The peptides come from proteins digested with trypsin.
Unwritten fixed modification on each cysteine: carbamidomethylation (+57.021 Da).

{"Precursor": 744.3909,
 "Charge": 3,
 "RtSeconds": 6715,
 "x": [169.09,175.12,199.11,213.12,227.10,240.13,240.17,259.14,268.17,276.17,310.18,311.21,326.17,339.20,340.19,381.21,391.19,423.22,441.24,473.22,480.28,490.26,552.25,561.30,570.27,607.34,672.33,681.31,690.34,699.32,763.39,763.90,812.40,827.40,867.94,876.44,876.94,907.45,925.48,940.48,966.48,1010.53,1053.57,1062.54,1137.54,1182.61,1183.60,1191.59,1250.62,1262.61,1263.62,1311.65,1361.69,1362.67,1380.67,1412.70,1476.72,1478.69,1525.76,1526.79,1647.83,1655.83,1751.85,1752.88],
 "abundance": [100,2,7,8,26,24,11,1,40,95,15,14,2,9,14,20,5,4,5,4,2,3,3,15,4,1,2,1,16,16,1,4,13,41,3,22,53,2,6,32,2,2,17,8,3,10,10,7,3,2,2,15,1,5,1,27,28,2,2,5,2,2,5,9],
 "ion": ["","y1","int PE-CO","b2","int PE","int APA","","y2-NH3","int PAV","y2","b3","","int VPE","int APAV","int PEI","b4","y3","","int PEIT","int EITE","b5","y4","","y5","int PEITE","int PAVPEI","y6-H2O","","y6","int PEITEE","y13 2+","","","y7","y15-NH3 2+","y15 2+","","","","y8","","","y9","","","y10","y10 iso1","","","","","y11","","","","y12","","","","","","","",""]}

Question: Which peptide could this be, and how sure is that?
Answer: (+42.01)-VAPAVPEITEEILHEAVDTR
Confidence in the match: 0.99

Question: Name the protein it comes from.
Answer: Uncharacterized protein (SMACR_01089, A0A8S8ZFK4), residues 2 to 21.

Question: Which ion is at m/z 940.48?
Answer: The signal at m/z 940.48 is annotated y8: the last 8 residues (LHEAVDTR), charge 1+.